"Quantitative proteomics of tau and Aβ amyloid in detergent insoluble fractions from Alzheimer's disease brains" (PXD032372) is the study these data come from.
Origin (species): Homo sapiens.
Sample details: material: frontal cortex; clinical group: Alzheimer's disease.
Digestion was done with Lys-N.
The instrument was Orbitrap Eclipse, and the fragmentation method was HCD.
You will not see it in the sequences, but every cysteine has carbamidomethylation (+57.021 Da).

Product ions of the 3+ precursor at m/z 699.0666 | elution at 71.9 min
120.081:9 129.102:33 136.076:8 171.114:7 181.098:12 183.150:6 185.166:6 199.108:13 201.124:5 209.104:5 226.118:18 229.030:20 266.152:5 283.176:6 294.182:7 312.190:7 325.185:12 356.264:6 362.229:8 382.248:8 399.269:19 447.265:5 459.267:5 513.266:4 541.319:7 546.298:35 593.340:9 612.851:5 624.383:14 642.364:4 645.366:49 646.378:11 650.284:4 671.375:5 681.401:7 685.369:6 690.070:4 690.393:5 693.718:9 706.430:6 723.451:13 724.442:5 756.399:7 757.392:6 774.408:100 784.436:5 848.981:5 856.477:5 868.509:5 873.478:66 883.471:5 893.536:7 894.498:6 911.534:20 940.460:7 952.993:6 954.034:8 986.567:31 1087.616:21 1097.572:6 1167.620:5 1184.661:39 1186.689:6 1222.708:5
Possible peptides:
- KK[+43.0058]VPQVSTPTLVEVSRNLG 85%
- something else 15%
Modifications: carbamylation on K2
Formula: C91H159N27O29
Theoretical neutral mass: 2094.1797 Da
Mass error: -0.8 ppm
Bonds covered: 12 of 18
Organism: Homo sapiens
Observed mass: 2094.178 Da
Residues the ladder does not order: K1-V3, P4-Q5, S7-T8, R16-N17, L18-G19
Fragment annotation: 171.114: y2-H2O, 181.098: TP-H2O internal, 199.108: TP internal, 226.118: PQ internal, 283.176: b2-NH3, 294.182: PTL-H2O internal, 312.190: PTL internal, 325.185: VPQ internal, 362.229: b6 2+, 382.248: b3-NH3, 399.269: b3, 447.265: b8-H2O 2+, 459.267: y4, 513.266: PQVST internal, 546.298: y5, 624.383: b5, 645.366: y6, 706.430: b6-NH3, 723.451: b6, 756.399: y7-H2O, 757.392: y7-NH3, 774.408: y7, 848.981: y16 2+, 873.478: y8, 893.536: b8-H2O, 894.498: b8-NH3, 911.534: b8, 954.034: b17 2+, 986.567: y9, 1087.616: y10, 1167.620: y11-NH3, 1184.661: y11, 1222.708: b11